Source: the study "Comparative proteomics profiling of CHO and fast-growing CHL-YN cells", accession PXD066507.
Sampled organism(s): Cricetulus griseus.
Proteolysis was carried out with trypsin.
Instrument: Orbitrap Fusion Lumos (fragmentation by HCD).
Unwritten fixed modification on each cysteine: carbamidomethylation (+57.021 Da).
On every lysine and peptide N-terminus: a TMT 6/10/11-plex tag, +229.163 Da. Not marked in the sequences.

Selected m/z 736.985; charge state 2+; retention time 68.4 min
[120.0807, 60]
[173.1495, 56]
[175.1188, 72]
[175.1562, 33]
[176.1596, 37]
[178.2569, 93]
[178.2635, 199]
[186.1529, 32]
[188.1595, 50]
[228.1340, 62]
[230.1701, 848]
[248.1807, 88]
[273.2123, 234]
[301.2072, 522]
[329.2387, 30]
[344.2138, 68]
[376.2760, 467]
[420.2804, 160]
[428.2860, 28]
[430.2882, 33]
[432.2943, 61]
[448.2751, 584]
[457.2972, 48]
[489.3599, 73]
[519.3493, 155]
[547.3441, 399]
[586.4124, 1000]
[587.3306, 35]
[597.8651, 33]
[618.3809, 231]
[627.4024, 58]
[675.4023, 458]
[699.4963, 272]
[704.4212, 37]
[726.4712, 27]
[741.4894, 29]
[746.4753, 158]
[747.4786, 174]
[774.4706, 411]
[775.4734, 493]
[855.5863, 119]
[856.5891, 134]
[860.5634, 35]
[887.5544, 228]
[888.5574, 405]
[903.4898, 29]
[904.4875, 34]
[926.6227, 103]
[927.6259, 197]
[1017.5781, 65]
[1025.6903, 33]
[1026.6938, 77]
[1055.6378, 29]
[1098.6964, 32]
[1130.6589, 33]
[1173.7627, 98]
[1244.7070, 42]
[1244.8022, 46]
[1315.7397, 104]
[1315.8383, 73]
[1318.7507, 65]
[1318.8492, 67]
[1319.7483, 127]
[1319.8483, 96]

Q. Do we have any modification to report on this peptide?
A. No, none.

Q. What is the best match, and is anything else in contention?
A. AFVAGVLPLK
P(correct): 99%
Could also be: nothing close

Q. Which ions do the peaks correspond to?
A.
120.0807  immonium F
228.1340  int(VAG)
230.1701  cleaved tag
273.2123  a1
301.2072  b1
376.2760  y1
420.2804  a2
448.2751  b2
489.3599  y2
519.3493  a3
547.3441  b3
586.4124  y3
618.3809  b4
675.4023  b5
699.4963  y4
746.4753  a6
774.4706  b6
855.5863  y6
887.5544  b7
926.6227  y7
1025.6903  y8

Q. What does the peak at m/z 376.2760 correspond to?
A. m/z: 376.2760 | Ion: y1 | Description: the last residue (K), charge 1+

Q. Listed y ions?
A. y1, y2, y3, y4, y6, y7 and y8.

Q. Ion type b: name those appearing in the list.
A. b1, b2, b3, b4, b5, b6 and b7.

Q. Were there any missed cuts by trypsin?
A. None were missed.